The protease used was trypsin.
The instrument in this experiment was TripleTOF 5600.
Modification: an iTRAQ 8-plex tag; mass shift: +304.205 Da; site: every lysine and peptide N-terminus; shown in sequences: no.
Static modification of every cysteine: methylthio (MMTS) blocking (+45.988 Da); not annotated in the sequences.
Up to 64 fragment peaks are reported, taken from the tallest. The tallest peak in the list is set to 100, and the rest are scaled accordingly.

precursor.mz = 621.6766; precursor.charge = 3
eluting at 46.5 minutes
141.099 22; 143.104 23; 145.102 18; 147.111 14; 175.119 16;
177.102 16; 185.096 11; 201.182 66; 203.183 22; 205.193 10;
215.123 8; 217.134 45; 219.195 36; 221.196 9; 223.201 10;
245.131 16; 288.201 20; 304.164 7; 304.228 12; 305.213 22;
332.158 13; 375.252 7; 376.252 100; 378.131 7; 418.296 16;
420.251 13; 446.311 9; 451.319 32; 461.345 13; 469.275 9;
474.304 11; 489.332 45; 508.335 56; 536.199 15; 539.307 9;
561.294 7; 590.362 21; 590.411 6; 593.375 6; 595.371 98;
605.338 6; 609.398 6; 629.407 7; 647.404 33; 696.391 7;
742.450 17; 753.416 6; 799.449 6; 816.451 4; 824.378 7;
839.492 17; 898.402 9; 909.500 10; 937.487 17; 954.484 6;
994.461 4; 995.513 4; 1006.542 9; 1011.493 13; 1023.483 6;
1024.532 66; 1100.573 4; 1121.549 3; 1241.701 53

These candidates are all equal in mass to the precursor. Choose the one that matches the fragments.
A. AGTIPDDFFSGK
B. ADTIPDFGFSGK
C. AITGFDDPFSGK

The answer is C. The counts of b and y ions that match are 6 for A, 6 for B and 11 for C.

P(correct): 99%
Peak annotations: 217.134 -> internal PF-CO | 245.131 -> internal PF | 305.213 -> intact tag | 376.252 -> b1+ | 378.131 -> internal FDD | 420.251 -> y5++ | 451.319 -> y1+ | 461.345 -> a2+ | 489.332 -> b2+ | 508.335 -> y2+ | 595.371 -> y3+ | 647.404 -> b4+ | 742.450 -> y4+ | 839.492 -> y5+ | 909.500 -> b6+ | 937.487 -> y6-NH3+ | 1024.532 -> b7+